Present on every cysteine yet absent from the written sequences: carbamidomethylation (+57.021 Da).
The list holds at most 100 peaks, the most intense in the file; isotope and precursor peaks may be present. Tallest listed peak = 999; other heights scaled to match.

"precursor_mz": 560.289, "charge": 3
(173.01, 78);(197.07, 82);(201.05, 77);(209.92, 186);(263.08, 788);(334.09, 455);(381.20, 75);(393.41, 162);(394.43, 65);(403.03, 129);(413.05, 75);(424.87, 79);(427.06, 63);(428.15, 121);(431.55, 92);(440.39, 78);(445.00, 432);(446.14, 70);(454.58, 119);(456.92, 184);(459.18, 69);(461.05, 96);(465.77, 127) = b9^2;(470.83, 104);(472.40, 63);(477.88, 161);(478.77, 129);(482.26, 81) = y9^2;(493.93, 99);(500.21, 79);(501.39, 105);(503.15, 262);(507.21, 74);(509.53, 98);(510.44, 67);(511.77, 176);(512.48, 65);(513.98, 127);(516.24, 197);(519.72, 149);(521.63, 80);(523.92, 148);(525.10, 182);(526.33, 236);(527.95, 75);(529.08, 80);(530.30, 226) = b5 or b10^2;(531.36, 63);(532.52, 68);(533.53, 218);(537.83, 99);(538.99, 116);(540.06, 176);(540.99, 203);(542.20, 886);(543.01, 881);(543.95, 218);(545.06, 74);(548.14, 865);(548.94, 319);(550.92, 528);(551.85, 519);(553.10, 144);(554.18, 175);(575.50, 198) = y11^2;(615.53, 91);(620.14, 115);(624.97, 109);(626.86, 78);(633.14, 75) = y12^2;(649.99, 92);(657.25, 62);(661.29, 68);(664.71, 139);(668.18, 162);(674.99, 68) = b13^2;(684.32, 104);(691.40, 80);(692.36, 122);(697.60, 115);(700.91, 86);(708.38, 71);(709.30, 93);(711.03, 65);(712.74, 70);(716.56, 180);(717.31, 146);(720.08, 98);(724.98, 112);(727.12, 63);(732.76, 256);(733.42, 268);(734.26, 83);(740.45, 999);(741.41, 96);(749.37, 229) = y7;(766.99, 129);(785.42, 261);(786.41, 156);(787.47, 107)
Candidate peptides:
* FVAPDVSTLESDSAIK (fairly confident)
Modified residues: none
Formula: C74H119N17O27
Explained intensity: 6%
Cleavages seen: 5 of 15
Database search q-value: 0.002
Measured neutral mass: 1677.845 Da

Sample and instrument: The digest was prepared with trypsin. Fragmentation | CID. Expect fragment mass errors of up to 0.5 m/z.